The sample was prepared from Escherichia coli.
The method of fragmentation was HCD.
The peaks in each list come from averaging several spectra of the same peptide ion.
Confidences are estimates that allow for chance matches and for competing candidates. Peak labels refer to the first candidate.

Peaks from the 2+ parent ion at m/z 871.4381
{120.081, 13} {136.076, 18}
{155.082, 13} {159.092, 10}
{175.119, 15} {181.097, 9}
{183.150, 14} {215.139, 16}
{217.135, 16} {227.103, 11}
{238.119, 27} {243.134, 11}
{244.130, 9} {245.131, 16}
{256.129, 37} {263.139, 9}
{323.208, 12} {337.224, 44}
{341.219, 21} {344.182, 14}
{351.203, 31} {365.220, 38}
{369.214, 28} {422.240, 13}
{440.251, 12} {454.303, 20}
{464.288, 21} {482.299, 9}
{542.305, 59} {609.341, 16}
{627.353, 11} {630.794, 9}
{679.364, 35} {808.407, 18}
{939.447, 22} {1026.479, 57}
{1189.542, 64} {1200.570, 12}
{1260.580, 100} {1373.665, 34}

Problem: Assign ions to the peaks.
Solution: {"y1": 175.119, "y6": 542.305, "y7": 679.364, "y8": 808.407, "y9": 939.447, "y10": 1026.479, "y11": 1189.542, "y12": 1260.580, "y12++": 630.794, "y13": 1373.665, "b2": 155.082, "b3": 256.129, "b4": 369.214, "b5": 482.299, "b11": 1200.570, "b3-H2O": 238.119, "b4-H2O": 351.203, "b5-H2O": 464.288, "a4": 341.219, "a5": 454.303, "TL internal": 215.139, "Y immonium": 136.076}

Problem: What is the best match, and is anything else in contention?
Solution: GPTLIAYSMEHPGAAAR
Match confidence: 99%